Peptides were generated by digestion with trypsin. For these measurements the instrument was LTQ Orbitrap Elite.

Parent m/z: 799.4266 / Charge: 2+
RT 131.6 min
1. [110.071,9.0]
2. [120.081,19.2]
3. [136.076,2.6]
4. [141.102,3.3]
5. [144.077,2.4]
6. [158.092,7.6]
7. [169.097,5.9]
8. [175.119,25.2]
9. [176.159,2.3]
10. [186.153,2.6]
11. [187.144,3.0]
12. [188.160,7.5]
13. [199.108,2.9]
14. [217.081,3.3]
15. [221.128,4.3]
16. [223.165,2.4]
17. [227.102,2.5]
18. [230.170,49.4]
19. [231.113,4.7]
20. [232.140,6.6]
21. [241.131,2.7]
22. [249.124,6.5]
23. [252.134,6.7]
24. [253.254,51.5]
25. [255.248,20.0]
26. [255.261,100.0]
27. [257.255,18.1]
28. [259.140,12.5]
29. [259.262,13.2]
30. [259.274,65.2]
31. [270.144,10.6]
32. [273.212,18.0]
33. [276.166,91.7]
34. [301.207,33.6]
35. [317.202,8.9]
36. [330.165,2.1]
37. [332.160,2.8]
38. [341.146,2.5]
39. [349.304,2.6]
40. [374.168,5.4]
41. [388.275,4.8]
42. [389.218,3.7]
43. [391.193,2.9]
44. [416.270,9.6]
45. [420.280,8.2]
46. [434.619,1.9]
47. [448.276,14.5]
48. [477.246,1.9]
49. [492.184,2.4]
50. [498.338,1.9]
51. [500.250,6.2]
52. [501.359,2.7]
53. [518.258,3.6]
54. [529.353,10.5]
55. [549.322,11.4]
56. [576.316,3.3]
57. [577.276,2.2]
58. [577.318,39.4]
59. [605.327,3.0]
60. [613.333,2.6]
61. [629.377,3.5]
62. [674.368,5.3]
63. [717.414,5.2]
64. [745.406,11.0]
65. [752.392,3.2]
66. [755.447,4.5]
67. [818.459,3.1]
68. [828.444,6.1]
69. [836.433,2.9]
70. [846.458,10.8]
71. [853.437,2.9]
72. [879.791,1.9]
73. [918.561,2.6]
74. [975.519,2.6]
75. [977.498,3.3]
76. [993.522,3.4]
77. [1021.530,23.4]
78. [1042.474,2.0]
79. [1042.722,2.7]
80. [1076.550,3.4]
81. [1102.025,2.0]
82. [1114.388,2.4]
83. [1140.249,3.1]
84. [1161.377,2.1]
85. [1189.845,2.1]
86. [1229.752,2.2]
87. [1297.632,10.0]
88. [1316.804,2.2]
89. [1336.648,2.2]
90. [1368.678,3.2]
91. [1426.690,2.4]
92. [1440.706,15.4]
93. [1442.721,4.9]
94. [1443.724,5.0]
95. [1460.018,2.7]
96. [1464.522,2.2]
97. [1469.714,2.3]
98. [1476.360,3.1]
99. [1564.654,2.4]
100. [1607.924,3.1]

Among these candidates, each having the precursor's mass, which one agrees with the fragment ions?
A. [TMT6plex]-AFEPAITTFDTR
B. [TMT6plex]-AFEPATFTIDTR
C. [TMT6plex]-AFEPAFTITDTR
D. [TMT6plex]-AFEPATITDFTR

Answer: B

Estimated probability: 0.99
Peak assignments: 175.119 is y1; 276.166 is y2; 391.193 is y3; 605.327 is y5; 752.392 is y6; 853.437 is y7; 1021.530 is y9; 1297.632 is y11; 301.207 is b1; 448.276 is b2; 577.318 is b3; 674.368 is b4; 745.406 is b5; 846.458 is b6; 993.522 is b7; 158.092 is y1-NH3; 259.140 is y2-NH3; 374.168 is y3-NH3; 828.444 is b6-H2O; 975.519 is b7-H2O; 1076.550 is b8-H2O; 273.212 is a1; 420.280 is a2; 549.322 is a3; 717.414 is a5; 818.459 is a6; 252.134 is int. PAT-H2O; 270.144 is int. PAT; 330.165 is int. TID; 518.258 is int. PATFT; 120.081 is immonium F; 230.170 is tag ion